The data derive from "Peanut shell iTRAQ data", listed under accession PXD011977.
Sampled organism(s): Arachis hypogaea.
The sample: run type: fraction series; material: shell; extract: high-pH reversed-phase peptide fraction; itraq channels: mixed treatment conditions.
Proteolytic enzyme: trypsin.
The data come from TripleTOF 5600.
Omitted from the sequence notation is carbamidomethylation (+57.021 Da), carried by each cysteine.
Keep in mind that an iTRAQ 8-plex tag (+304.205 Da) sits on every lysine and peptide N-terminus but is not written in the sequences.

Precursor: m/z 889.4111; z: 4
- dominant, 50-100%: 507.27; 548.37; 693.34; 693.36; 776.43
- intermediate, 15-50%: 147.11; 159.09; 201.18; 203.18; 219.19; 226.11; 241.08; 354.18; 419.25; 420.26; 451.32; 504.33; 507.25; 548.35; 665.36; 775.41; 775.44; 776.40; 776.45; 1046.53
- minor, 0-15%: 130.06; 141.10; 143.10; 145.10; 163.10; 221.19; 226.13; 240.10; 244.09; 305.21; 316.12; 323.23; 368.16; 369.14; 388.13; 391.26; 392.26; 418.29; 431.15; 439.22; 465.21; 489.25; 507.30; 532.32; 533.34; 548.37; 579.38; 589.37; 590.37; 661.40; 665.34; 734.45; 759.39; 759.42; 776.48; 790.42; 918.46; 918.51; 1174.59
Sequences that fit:
  SDWPQQQEVDGEEEEATWENEGEPK, 90%
PTMs: only the fixed ones | Molecular formula: C138[13C]14H224N38[15N]2O58 | Monoisotopic mass: 3553.6219 Da | Explained intensity: 28% | Cleavages seen: 8 of 24 | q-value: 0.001 | Taxon: Arachis hypogaea | Measured neutral mass: 3553.615 Da | Peptide ends: one end was not made by the enzyme
Peak labels:
| m/z | ion |
|---|---|
| 451.32 | y1 |
| 548.37 | y2 |
| 507.27 | b2 |
| 693.34 | b3 |
| 790.42 | b4 |
| 918.46 | b5 |
| 1046.53 | b6 |
| 1174.59 | b7 |
| 489.25 | b2-H2O |
| 665.36 | a3 |
| 388.13 | internal EEE |
| 159.09 | immonium W |
| 305.21 | intact tag |